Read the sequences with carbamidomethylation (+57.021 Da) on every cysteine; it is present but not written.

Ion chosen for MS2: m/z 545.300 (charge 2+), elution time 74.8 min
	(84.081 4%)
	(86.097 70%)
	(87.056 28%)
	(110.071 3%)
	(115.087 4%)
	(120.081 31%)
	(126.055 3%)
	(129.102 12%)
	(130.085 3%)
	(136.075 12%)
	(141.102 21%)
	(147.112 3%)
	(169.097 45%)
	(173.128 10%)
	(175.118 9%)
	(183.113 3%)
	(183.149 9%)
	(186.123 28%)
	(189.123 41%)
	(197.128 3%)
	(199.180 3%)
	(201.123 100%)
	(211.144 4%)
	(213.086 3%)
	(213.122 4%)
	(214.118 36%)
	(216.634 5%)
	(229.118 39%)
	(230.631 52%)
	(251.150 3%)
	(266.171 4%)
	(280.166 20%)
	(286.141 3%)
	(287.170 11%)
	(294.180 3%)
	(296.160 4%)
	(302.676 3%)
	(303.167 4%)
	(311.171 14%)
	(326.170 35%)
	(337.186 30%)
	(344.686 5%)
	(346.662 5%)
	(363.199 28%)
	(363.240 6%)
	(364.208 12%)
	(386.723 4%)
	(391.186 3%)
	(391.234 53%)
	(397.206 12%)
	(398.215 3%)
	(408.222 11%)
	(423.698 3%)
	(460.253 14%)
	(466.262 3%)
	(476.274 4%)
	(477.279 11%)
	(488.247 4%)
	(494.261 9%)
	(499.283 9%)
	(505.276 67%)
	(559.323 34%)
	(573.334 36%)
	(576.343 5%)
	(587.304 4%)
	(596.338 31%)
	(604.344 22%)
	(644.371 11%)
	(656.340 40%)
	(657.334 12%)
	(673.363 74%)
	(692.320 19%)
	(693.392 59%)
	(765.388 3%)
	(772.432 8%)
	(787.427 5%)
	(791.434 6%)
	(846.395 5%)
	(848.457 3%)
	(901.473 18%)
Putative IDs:
  DLPAPPPVNVA, 99%
Modifications: none; Molecular formula: C50H80N12O15; Calculated mass: 1088.5866 Da; Matched intensity: 51%; Protein: 40S ribosomal protein S3 (100114225, A0A7M7GAL4); Location: 232-242; Protein's organism: Nasonia vitripennis; Order not fixed by the main ion series: D1-L2, P7-V8, V10-A11
Annotated peaks: y2 189.12; y3 303.17; y5 499.28; y6 596.34; y7 693.39; b2 229.12; b3 326.17; b4 397.21; b5 494.26; b8 787.43; b9 901.47; y3-NH3 286.14; a2 201.12; a5 466.26; int(PPV) 294.18; int(PVN) 311.17; int(PAPP) 363.20; int(PPPV) 391.23; int(PPVN) 408.22; int(PAPPP) 460.25; int(PPPVN) 505.28; int(PAPPPV) 559.32; int(PPPVNV) 604.34; imm L/I 86.10; imm N 87.06

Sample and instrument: The sample originates from Nasonia vitripennis. Digestion protease: trypsin. The mass spectrometer was Q Exactive HF.